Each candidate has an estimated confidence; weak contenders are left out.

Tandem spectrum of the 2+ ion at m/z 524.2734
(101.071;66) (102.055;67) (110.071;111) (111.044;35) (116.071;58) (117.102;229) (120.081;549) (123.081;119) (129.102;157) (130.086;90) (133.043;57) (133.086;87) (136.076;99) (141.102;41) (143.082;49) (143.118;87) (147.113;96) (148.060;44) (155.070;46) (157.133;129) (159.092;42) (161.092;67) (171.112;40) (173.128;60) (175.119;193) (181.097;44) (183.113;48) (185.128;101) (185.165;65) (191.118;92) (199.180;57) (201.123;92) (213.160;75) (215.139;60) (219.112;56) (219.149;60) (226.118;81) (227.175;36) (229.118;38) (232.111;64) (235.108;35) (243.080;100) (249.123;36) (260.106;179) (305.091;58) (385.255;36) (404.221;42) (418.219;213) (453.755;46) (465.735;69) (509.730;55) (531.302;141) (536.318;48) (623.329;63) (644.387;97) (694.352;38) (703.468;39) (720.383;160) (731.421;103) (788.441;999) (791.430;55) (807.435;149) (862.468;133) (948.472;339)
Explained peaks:
m/z 175.119: y1 +R
m/z 418.219: y3 +GW
m/z 531.302: y4 +I
m/z 644.387: y5 +L
m/z 731.421: y6 +S
m/z 788.441: y7 +G
m/z 948.472: y8 +C(cam)
m/z 260.106: b2 +VC(cam)
m/z 465.735: y8-18^2+
m/z 232.111: a2
m/z 305.091: C(cam)GS internal
m/z 133.043: imm(C(cam))
m/z 159.092: imm(W)
Best candidate: VC(cam)GSLIGWR (99%)
Modified residues: carbamidomethylation on C2
Chemical formula: C46H74N14O12S
Intensity explained: 37%
Bonds covered: 7 of 8
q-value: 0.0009
Protein: Integrin beta-1 (ITGB1, P05556)
Residues: 260-268
Organism: Homo sapiens
Observed mass: 1046.532 Da
Order not shown by the fragments: G7-W8

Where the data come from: Sample: Homo sapiens. The sample: strain: U2OS; material: cell lysate pull-down (bound fraction); extract: nanotrap immunoprecipitation. The peptides come from proteins digested with trypsin. The instrument used was Q Exactive HF. These are deconvoluted peaks, so an ion of higher charge, the precursor included, can appear at its 1+ m/z.